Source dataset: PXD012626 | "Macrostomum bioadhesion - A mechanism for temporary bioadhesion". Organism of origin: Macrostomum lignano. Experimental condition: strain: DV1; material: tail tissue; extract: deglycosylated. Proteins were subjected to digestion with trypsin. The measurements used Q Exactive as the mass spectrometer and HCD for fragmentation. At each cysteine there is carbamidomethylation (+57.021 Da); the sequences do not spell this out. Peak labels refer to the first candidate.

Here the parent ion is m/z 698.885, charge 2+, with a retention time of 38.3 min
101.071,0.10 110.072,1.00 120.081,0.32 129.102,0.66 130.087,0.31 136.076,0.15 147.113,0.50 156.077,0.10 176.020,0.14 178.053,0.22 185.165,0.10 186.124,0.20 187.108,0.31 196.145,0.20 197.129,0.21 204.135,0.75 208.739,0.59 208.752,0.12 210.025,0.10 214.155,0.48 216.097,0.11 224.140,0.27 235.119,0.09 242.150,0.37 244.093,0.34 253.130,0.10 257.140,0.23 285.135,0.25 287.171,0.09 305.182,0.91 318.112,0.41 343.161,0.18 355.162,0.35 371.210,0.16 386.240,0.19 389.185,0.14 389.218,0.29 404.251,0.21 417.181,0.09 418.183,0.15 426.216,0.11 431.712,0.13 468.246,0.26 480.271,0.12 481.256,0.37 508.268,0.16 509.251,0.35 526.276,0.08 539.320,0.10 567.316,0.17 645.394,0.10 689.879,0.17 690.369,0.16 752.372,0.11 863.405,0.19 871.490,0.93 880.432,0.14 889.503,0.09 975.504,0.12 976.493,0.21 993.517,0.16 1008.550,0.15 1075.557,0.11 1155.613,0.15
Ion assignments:
147.113,y1 +K
204.135,y2 +G
305.182,y3 +T
404.251,y4 +V
645.394,y6 +QL
871.490,y8 +PE
1008.550,y9 +H
1155.613,y10 +F
242.150,b2 +QL
389.218,b3 +F
526.276,b4 +H
752.372,b6 +PE
880.432,b7 +Q
993.517,b8 +L
129.102,y1-H2O
130.087,y1-NH3
186.124,y2-H2O
187.108,y2-NH3
287.171,y3-H2O
386.240,y4-H2O
224.140,b2-H2O
371.210,b3-H2O
508.268,b4-H2O
509.251,b4-NH3
863.405,b7-NH3
431.712,b7-H2O(2+)
975.504,b8-H2O
976.493,b8-NH3
1075.557,b9-NH3
101.071,a1
214.155,a2
689.879,prec-H2O(2+)
690.369,prec-NH3(2+)
235.119,internal HP
257.140,internal FH-CO
285.135,internal FH
355.162,internal PEQ
468.246,internal PEQL
567.316,internal PEQLV
110.072,imm H
120.081,imm F
Potential peptides:
1. QLFHPEQLVTGK	99%
Chemical formula: C64H101N17O18
Matched intensity: 74%
Bonds covered: 9 of 11
Measured neutral mass: 1395.755 Da
Order not fixed by the main ion series: Q1-L2, P5-E6